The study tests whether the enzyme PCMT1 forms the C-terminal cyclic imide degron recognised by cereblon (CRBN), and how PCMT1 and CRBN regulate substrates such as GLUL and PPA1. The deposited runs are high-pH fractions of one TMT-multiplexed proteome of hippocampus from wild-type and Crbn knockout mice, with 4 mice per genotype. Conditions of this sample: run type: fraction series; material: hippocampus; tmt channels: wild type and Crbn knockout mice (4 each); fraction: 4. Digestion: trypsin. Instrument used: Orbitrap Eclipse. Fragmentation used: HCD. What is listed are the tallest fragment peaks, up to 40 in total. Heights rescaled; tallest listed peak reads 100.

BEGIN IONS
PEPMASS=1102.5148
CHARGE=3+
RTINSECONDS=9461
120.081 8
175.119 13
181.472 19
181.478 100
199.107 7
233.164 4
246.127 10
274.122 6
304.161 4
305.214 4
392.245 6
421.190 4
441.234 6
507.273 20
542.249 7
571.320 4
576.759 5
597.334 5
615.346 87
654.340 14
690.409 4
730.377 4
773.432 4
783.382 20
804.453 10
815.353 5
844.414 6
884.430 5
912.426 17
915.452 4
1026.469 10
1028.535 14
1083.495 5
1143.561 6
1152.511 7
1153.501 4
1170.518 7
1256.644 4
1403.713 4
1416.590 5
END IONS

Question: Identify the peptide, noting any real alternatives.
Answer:
  [+304.2071]-SDFEENGSMDNVC[+57.0215]LFLN[+0.9840]LANDPTIER, probability 0.99

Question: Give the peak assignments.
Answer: 120.081 Imm-F, 175.119 y1, 199.107 int PT, 246.127 int C[+57.0215]L-CO, 274.122 int C[+57.0215]L, 304.161 y2, 305.214 intact tag, 392.245 b1, 421.190 int C[+57.0215]LF, 441.234 int PTIE, 507.273 b2, 597.334 y5-H2O, 615.346 y5, 654.340 b3, 730.377 y6, 783.382 b4, 844.414 y7, 884.430 a5, 912.426 b5, 915.452 y8, 1026.469 b6, 1028.535 y9, 1083.495 b7, 1143.561 y10, 1152.511 b8-H2O, 1153.501 b8-NH3, 1170.518 b8, 1256.644 y11, 1403.713 y12, 1416.590 b10

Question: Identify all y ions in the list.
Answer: y1, y2, y5, y6, y7, y8, y9, y10, y11 and y12.